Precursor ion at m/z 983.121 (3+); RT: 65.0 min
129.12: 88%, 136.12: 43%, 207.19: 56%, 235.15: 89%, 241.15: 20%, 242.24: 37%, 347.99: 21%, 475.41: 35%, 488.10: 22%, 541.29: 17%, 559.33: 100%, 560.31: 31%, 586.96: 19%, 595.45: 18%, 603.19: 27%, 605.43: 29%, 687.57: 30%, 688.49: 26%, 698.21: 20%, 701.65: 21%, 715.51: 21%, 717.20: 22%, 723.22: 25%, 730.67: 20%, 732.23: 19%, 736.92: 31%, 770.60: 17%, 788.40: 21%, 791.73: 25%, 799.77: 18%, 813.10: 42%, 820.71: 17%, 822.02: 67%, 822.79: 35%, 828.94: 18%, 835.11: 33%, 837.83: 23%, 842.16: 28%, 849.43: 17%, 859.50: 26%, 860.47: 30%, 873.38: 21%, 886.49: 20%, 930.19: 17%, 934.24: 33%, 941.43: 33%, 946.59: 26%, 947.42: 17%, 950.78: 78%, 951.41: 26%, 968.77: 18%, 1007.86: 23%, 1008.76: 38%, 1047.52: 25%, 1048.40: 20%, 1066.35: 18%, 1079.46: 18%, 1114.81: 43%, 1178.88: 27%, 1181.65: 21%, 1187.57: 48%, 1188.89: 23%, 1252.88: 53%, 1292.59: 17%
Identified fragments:
m/z 136.12: imm. Y
m/z 207.19: a2
m/z 235.15: b2
m/z 541.29: y5-18
m/z 559.33: y5
m/z 560.31: y5 13C
m/z 605.43: b5
m/z 687.57: y6
m/z 717.20: b12(2+)
m/z 770.60: y7-18
m/z 788.40: y7
m/z 822.02: y16-98(2+) or y15(2+)
m/z 828.94: b14(2+)
m/z 837.83: b15-98(2+)
m/z 859.50: y8
m/z 886.49: b15(2+)
m/z 946.59: y9
m/z 947.42: y9 13C
m/z 950.78: p-98(3+)
m/z 1047.52: y10
m/z 1048.40: y10 13C
m/z 1079.46: b9
m/z 1114.81: y20(2+)
m/z 1187.57: y22-98(2+)
Proposed peptides: {"AYIKEDDDEKPQS(ph)GDETSATKPLSSR": "fairly confident", "AYIKEDDDEKPQSGDET(ph)SATKPLSSR": "doubtful"}
Localization is not certain.
Elemental formula: C119H192N33O52P
Explained intensity: 45%
Backbone bonds with an ion: 13 of 25
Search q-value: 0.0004
Protein match: Glutathione transferase 3 (GTT3, P39996)
Protein positions: 104-129
Observed mass: 2946.341 Da
Order taken from the database: A1-Y2, I3-E5, D7-E9, K10-Q12, S13-G14, P22-R26

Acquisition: This sample is of Saccharomyces cerevisiae origin. The proteins had been digested by trypsin. Tandem mass spectra were obtained on Orbitrap Fusion Lumos. Low-resolution MS/MS; allow 0.5 m/z on fragment masses.